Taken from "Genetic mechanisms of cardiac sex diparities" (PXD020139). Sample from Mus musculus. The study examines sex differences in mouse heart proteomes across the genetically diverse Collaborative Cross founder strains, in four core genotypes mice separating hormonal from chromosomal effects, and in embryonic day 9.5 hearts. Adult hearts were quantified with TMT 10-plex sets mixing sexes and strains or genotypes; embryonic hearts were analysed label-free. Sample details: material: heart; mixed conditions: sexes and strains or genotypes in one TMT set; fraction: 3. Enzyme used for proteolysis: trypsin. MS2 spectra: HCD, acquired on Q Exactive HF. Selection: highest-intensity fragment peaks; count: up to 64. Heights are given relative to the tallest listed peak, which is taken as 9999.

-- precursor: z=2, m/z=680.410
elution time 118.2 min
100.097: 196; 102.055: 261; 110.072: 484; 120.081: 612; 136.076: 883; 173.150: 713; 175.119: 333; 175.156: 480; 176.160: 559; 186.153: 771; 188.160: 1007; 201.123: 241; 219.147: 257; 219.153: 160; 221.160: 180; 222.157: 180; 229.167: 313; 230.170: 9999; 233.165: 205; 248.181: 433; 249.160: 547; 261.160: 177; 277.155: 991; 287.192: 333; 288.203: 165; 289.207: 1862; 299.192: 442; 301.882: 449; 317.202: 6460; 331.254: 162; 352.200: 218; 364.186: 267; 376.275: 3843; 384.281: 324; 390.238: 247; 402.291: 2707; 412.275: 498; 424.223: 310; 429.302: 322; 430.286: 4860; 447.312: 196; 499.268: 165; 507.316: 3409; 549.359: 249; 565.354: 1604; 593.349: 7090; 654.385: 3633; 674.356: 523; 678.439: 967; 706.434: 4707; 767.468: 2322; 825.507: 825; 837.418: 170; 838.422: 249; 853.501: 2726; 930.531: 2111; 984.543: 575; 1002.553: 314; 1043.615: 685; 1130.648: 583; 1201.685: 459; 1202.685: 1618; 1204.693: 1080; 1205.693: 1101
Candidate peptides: {"[TMT6plex]-SIYLFMK[TMT6plex]": 0.99}
PTMs: a TMT 6/10/11-plex tag on the N-terminus and a TMT 6/10/11-plex tag on K7 | Formula: C60[13C]8H108N10[15N]2O14S | From protein: MICOS complex subunit Mic27 (Apool, Q78IK4) | Location: 81-87 | Organism: Mus musculus | Order taken from the database: none
Annotated peaks: {"Imm-F": 120.081, "Imm-Y": 136.076, "intact tag": 230.170, "int(LF-CO)": 233.165, "int(IY-CO)": 249.160, "int(LF)": 261.160, "int(IY)": 277.155, "a1": 289.207, "b1": 317.202, "y1": 376.275, "int(IYL)": 390.238, "a2": 402.291, "b2-H2O": 412.275, "int(YLF)": 424.223, "b2": 430.286, "y2": 507.316, "a3": 565.354, "b3": 593.349, "y3": 654.385, "a4": 678.439, "b4": 706.434, "y4": 767.468, "a5": 825.507, "b5": 853.501, "y5": 930.531, "b6": 984.543, "y6": 1043.615}